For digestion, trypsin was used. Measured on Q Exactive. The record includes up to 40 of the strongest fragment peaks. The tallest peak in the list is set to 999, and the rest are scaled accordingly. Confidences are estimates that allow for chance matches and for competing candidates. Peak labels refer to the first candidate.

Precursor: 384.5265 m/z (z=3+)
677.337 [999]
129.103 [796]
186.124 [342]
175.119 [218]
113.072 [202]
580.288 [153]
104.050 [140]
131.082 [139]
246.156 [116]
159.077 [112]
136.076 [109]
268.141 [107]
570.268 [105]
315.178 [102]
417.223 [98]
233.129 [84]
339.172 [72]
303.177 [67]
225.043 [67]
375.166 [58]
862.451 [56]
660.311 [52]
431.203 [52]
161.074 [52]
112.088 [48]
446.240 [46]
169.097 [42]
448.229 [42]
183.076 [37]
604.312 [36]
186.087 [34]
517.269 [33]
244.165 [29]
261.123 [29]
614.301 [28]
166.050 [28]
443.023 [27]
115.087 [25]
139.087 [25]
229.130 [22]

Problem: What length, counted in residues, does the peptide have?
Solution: The peptide is 11 residues long.

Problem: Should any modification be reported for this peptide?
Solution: No, none.

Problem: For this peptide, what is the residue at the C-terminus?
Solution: Arginine [R].

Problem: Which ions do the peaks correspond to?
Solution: 175.12 -> y1; 303.18 -> y3; 417.22 -> y4; 580.29 -> y5; 677.34 -> y6; 339.17 -> y6 2+; 862.45 -> y8; 159.08 -> b2; 660.31 -> y6-NH3; 131.08 -> a2; 186.09 -> NA internal; 186.12 -> GK internal; 233.13 -> PY-CO internal; 261.12 -> PY internal; 375.17 -> PYN internal; 446.24 -> GKPY internal; 104.05 -> imm(M); 112.09 -> imm(R-NH3); 136.08 -> imm(Y)

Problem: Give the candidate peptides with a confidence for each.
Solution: TGMGKPYNAGR, 98%

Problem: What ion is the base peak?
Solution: The ion at m/z 677.337 is y6, corresponding to the last 6 residues (PYNAGR), charge 1+.

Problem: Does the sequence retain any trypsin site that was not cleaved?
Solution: No site was missed.

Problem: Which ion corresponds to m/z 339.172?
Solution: The ion observed at m/z 339.172 is y6 2+. It represents the last 6 residues (PYNAGR), charge 2+.